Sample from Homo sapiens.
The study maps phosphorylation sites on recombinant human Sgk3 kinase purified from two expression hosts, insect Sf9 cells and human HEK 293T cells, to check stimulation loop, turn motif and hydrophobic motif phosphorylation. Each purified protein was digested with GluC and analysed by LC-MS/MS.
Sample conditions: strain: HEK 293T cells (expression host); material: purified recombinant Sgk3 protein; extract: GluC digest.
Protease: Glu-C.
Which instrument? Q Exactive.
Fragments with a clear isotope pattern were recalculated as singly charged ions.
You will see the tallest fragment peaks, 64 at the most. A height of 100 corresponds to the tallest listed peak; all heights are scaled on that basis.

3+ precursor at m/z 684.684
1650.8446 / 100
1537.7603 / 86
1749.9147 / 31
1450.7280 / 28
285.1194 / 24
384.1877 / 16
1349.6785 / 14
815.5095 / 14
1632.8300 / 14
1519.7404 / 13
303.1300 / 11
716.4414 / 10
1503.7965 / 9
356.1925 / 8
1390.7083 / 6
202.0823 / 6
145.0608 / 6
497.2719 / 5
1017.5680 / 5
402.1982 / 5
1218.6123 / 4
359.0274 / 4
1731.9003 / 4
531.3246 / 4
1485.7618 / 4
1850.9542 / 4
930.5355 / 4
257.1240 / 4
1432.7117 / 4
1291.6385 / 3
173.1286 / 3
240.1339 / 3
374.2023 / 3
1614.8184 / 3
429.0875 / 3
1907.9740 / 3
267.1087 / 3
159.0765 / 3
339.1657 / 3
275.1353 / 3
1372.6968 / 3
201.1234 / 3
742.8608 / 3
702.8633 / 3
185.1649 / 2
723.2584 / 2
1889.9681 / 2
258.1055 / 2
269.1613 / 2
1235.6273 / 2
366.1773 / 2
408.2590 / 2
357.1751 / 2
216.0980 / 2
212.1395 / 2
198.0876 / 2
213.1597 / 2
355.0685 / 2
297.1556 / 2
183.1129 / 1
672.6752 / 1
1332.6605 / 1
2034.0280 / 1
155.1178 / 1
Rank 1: SGGTVLSTNW[Dioxidation]SDVGKRKVE
Estimated probability: 0.90
PTMs: dioxidation on W10
Calculated monoisotopic mass: 2051.0283 Da
Cleavages seen: 13 of 18
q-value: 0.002
Source protein: Protein SGT1 homolog (SUGT1, Q9Y2Z0)
Position in protein: 335-353
Organism: Homo sapiens
Stretches of unproven order: S1-G2, G14-K15, R16-E19
Annotated peaks: b2 = 145.0608; internal GT = 159.0765; internal TV-CO = 173.1286; internal TV-H2O = 183.1129; internal VL-CO = 185.1649; internal TN-H2O = 198.0876; internal TV = 201.1234; b3 = 202.0823; internal VL = 213.1597; internal TN = 216.0980; a4 = 275.1353; b4-H2O = 285.1194; b4 = 303.1300; a5 = 374.2023; b5-H2O = 384.1877; b5 = 402.1982; y7 2+ = 408.2590; b6-H2O = 497.2719; y4 = 531.3246; y6 = 716.4414; y7 = 815.5095; y8 = 930.5355; y9 = 1017.5680; y10-NH3 = 1218.6123; y10 = 1235.6273; y11-NH3 = 1332.6605; y11 = 1349.6785; y12-H2O = 1432.7117; y12 = 1450.7280; y13-H2O = 1519.7404; y13 = 1537.7603; y14-H2O = 1632.8300; y14 = 1650.8446; y15-H2O = 1731.9003; y15 = 1749.9147; y16 = 1850.9542; y17-H2O = 1889.9681; y17 = 1907.9740